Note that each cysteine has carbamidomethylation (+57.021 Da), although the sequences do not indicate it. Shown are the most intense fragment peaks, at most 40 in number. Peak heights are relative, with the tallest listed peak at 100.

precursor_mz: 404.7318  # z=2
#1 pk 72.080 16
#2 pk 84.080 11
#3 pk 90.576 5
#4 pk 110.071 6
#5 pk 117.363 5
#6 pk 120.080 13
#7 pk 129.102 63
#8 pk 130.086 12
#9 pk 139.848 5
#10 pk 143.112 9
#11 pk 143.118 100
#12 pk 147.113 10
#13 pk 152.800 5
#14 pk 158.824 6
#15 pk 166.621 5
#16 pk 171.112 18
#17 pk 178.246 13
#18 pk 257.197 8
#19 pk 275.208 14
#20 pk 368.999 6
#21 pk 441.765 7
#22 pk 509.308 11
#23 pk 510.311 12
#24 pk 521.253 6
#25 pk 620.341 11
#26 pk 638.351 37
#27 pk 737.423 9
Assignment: AVESFKK
How sure: 0.99
Mods: none
Chemical formula: C37H61N9O11
Explained intensity: 79%
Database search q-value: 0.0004
Residues the ladder does not order: S4-F5
Assignments:
143.12: a2
129.10: y1-H2O
638.35: y5
171.11: b2
72.08: Imm-V
275.21: y2
120.08: Imm-F
130.09: y1-NH3
84.08: Imm-K-NH3
509.31: y4
620.34: y5-H2O
147.11: y1
737.42: y6
257.20: y2-H2O

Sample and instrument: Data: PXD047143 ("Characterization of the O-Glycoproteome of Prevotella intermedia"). The sample derives from Prevotella intermedia ATCC 25611 = DSM 20706. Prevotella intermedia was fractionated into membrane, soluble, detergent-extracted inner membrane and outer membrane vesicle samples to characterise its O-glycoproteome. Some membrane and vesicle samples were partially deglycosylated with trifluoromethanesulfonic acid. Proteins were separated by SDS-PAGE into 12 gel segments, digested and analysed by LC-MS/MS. Recorded for this sample: strain: ATCC 25611. enzyme=trypsin. Instrument: Orbitrap Fusion Lumos.